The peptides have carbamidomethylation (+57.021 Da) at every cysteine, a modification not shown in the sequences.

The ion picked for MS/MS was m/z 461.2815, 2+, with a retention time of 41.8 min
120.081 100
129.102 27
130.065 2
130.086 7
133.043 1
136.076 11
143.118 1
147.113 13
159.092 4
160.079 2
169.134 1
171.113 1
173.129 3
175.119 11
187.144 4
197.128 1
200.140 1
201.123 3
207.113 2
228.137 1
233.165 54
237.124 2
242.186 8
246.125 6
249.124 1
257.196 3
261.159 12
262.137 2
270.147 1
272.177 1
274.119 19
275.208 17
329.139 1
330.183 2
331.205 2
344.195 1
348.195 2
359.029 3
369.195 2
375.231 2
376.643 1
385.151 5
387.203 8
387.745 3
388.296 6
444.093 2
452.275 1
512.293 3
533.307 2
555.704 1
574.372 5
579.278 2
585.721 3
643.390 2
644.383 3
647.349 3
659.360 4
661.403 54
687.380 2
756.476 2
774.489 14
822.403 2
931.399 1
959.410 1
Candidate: FLSWIKK (0.99)
Modified residues: none | Calculated monoisotopic mass: 920.5484 Da | Matched intensity: 82% | Bond coverage: 6 of 6 | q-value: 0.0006 | Source protein: Serpin peptidase inhibitor, clade A (alpha-1 antiproteinase, antitrypsin), member 10b (serpina10b, A0A8C4EM21) | Neutral mass: 920.548 Da
Peak identities:
- immonium F, 120.081
- y1-H2O, 129.102
- y1-NH3, 130.086
- y1, 147.113
- immonium W, 159.092
- internal-LS-CO, 173.129
- internal-LS, 201.123
- a2, 233.165
- internal-IK, 242.186
- internal-SW-CO, 246.125
- y2-H2O, 257.196
- b2, 261.159
- internal-SW, 274.119
- y2, 275.208
- b3-H2O, 330.183
- y5^2, 331.205
- b3, 348.195
- internal-LSW-H2O, 369.195
- internal-LSW, 387.203
- y6^2, 387.745
- y3, 388.296
- precursor-H2O^2, 452.275
- y4, 574.372
- y5-H2O, 643.390
- y5-NH3, 644.383
- b5, 647.349
- y5, 661.403
- y6-H2O, 756.476
- y6, 774.489

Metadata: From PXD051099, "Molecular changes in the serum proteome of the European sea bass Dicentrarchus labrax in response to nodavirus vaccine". Taxonomy: Dicentrarchus labrax. Sample conditions: material: blood serum. Proteins were cut into peptides with trypsin. The instrument used was Orbitrap Exploris 480.